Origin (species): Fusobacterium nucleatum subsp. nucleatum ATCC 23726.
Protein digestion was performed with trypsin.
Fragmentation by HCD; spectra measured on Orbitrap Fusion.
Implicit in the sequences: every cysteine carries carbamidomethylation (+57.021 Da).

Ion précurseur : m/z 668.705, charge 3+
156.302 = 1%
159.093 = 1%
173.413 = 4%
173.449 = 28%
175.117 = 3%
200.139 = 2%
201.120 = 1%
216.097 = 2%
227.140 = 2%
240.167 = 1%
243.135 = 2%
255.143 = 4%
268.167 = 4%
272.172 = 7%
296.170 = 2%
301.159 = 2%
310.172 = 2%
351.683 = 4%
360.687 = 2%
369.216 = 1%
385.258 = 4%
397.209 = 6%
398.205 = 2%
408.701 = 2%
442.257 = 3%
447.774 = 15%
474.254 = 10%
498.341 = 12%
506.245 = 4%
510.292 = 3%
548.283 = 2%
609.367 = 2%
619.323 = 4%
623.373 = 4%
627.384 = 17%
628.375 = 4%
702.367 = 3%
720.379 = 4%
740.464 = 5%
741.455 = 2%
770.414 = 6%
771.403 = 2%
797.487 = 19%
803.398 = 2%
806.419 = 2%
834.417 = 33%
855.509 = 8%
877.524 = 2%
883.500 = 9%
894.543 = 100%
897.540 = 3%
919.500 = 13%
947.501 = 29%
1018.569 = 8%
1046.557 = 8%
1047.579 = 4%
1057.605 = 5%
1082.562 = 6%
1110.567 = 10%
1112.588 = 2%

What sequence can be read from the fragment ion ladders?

Neutral mass 2003.093 Da (precursor m/z 668.705, 3+).

y series, C-terminal end first, starting from the mass of water plus a proton (19.018):
y1 175.117: +156.099 = R
y2 272.172: +97.055 = P
y3 385.258: +113.086 = L/I
y4 498.341: +113.083 = L/I
y5 627.384: +129.043 = E
y6 740.464: +113.080 = L/I
y7 797.487: +57.023 = G
y8 894.543: +97.056 = P
y9 1057.605: +163.062 = Y
MH+ minus the last y ion: 946.50 = an open gap

Take a proton (1.007) as the start and read the b series from the N-terminus:
b? 506.245: +505.238 = an open gap
b? 619.323: +113.078 = L/I
b? 720.379: +101.056 = T
b? 834.417: +114.038 = N
b? 947.501: +113.084 = L/I
b? 1110.567: +163.066 = Y

These steps get as far as [505.238]LTNLYPGLELLPR, leaving the gaps open. Mass does not tell L from I, so L stands for either.

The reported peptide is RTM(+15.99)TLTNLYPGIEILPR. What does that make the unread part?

505.238 Da is RTM(+15.99)T, whose residues add up to 505.232.
Calculated mass 2003.087 Da; observed 2003.093 Da.

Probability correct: 99%
Peak labels: 894.543 [y8]; 834.417 [b7]; 947.501 [b8]; 797.487 [y7]; 627.384 [y5]; 447.774 [y8^2]; 919.500 [a8]; 498.341 [y4]; 1110.567 [b9]; 474.254 [b8^2]; 883.500 [b8-CH4SO]; 272.172 [y2]; 1082.562 [a9]; 397.209 [int PGIE]; 770.414 [b7-CH4SO]; 1057.605 [y9]; 740.464 [y6]; 506.245 [b4]; 720.379 [b6]; 385.258 [y3]; 268.167 [int PGI]; 255.143 [y2-NH3]; 623.373 [int PGIEIL]; 351.683 [b6-H2O^2]; 619.323 [b5]; 702.367 [b6-H2O]; 510.292 [int PGIEI]; 175.117 [y1]; 877.524 [y8-NH3]; 360.687 [b6^2]; 806.419 [a7]; 408.701 [b7-H2O^2]; 243.135 [int IE]; 609.367 [y5-H2O]; 216.097 [int TN]; 301.159 [b5-H2O^2]